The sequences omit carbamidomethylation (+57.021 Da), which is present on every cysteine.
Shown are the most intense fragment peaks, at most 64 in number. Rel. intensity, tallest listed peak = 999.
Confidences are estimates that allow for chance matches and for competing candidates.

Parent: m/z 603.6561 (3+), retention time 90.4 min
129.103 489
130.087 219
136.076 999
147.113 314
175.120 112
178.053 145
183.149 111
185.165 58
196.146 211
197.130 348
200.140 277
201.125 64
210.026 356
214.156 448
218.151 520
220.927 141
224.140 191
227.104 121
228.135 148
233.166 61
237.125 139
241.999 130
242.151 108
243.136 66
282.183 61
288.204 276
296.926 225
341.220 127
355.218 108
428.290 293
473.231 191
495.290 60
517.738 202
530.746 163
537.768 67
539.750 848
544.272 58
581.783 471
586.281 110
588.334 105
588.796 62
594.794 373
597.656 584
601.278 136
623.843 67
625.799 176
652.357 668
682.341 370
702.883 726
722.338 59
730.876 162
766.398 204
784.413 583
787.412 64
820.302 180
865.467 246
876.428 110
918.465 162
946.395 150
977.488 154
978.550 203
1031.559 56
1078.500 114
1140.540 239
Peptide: QLYTGAAERDYLPIAK
How sure: 99%
Modifications: none | Molecular formula: C82H129N21O25 | Monoisotopic mass: 1807.9468 Da | Intensity explained: 50% | Backbone bonds with an ion: 8 of 15 | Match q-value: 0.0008 | Neutral mass: 1807.946 Da
What each peak is:
136.08	immonium Y
702.88	y13²⁺
652.36	y12²⁺
597.66	precursor-H2O³⁺
784.41	y14²⁺
218.15	y2
129.10	y1-H2O
214.16	a2
682.34	b12-H2O²⁺
147.11	y1
428.29	y4
200.14	y2-H2O
130.09	y1-NH3
224.14	b2-H2O
625.80	b11-H2O²⁺
730.88	b13-H2O²⁺
242.15	b2
588.33	y10²⁺
623.84	y11²⁺
787.41	b14-H2O²⁺
201.13	y2-NH3
282.18	int. PIA
544.27	b10-H2O²⁺

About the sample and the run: Peptides were produced with trypsin as the protease. The mass spectrometer used for acquisition was Q Exactive.